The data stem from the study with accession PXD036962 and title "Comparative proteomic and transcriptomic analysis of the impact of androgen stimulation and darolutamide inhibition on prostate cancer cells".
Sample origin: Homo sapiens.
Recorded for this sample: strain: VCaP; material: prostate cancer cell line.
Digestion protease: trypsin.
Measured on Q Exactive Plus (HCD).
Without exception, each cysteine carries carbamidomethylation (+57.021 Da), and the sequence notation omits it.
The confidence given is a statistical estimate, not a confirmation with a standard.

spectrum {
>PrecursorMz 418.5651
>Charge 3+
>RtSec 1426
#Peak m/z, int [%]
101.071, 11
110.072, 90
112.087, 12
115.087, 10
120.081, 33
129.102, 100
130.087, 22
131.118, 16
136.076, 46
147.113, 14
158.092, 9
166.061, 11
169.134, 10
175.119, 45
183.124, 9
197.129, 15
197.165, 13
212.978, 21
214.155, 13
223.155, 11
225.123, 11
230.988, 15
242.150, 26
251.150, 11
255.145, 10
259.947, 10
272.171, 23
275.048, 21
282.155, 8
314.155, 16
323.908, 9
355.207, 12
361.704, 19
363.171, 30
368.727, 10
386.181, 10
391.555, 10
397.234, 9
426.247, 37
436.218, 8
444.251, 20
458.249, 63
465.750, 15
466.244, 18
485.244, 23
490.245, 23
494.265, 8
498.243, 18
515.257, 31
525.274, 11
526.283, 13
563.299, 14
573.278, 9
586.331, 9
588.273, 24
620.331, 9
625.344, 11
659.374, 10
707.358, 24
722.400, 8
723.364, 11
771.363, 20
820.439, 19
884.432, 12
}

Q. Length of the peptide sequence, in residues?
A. It contains 11 residues.

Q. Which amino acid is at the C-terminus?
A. R = arginine.

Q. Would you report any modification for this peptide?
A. Yes. What should be reported: oxidation on M9.

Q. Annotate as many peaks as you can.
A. 110.072: imm H, 175.119: y1, 426.247: y4-CH4SO, 707.358: y7-CH4SO, 272.171: y2, 490.245: y4, 771.363: y7, 820.439: y8-CH4SO, 498.243: y9-NH3²⁺, 314.155: y5²⁺, 563.299: y10²⁺, 355.207: y3-CH4SO, 112.087: imm R-NH3, 884.432: y8, 101.071: imm Q, 255.145: y2-NH3, 386.181: y7²⁺, 158.092: y1-NH3, 397.234: precursor-CH4SO³⁺, 282.155: y5-CH4SO²⁺

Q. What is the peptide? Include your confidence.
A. KLQLSGHAM(ox)PR, 99%

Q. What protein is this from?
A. Stromal interaction molecule 1 (STIM1, Q13586), residues 156 to 166.

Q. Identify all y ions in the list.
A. y1, y2, y4, y5, y7, y8 and y10.

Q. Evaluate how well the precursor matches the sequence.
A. The error is +1.9 ppm relative to the theoretical m/z of 418.5643.